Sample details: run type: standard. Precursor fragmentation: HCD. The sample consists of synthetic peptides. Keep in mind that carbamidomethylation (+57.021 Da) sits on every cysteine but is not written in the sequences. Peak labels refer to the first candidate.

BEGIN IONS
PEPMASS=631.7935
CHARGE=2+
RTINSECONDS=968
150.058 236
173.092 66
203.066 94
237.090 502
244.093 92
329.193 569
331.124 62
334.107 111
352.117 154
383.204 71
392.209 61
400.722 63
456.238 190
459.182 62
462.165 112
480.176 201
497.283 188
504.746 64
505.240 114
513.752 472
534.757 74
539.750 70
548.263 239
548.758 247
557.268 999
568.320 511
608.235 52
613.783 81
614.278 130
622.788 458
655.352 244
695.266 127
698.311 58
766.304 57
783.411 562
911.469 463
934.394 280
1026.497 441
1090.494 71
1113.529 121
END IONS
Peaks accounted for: 150.058 y1, 237.090 y2, 352.117 y3, 480.176 y4, 608.235 y5, 695.266 y6, 766.304 y7, 934.394 y9, 1090.494 y10, 173.092 b2, 329.193 b3, 497.283 b5, 568.320 b6, 655.352 b7, 783.411 b8, 392.209 b8++, 911.469 b9, 456.238 b9++, 1026.497 b10, 513.752 b10++, 1113.529 b11, 557.268 b11++, 334.107 y3-H2O, 462.165 y4-H2O, 383.204 b8-H2O++, 504.746 b10-H2O++, 505.240 b10-NH3++, 548.263 b11-H2O++, 548.758 b11-NH3++, 622.788 parent-H2O++, 203.066 int. DS, 244.093 int. QD, 331.124 int. QDS, 459.182 int. SQQD
Candidates, best first:
1) TARPAASQQDSM [0.99]
Mods: none
Elemental formula: C49H83N17O20S
Backbone bonds with an ion: 9 of 11
Observed mass: 1261.572 Da